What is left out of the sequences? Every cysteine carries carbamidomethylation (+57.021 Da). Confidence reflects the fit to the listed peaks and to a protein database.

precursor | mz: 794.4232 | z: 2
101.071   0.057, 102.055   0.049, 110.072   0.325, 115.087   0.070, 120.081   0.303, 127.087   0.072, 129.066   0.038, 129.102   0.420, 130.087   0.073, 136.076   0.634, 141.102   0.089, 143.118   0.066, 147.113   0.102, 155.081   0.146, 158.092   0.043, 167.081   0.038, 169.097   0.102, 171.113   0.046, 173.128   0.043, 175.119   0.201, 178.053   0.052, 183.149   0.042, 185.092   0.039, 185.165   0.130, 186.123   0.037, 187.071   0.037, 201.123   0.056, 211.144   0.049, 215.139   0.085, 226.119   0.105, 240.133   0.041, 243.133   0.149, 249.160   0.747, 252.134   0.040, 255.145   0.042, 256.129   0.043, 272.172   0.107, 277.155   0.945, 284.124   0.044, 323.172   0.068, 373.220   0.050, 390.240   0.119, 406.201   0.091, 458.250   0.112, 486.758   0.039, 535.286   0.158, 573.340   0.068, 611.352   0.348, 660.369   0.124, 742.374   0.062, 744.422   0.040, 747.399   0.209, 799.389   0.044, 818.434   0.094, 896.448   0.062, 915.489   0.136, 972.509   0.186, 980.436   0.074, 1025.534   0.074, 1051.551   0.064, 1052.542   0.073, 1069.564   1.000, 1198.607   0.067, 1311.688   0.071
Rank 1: IYLEPGPASSSLTPR
Confidence: 99%
Runners-up: nothing close
Mods: none
Chemical formula: C71H114N18O23
Cleavages seen: 12 of 14
Source protein: B-cell lymphoma/leukemia 11B (BCL11B, Q9C0K0)
Protein's organism: Homo sapiens
Residues whose order the peaks leave open: I1-Y2, S11-L12
Fragment matches:
102.06: imm E
127.09: int(PG-CO)
136.08: imm Y
141.10: int(PA-CO)
155.08: int(PG)
158.09: y1-NH3
169.10: int(PA)
173.13: int(SL-CO)
175.12: y1
201.12: int(SL)
215.14: int(LT)
226.12: int(GPA)
243.13: int(LE)
249.16: a2
252.13: int(PGP)
255.15: y2-NH3
256.13: int(PAS)
272.17: y2
277.16: b2
284.12: int(EPG)
323.17: int(PGPA)
373.22: y3
390.24: b3
406.20: int(YLE)
458.25: y9^2+
486.76: y10^2+
535.29: y11^2+
573.34: y5
660.37: y6
747.40: y7
818.43: y8
915.49: y9
972.51: y10
1051.55: y11-H2O
1052.54: y11-NH3
1069.56: y11
1198.61: y12
1311.69: y13

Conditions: The sample material stems from Homo sapiens. Recorded for this sample: material: peripheral blood mononuclear cells; treatment: inflammatory stimulation plus dexamethasone; extract: nuclear proteins; method: Q Exactive LC-MS/MS. The proteins had been digested by trypsin. Method used for fragmentation: HCD.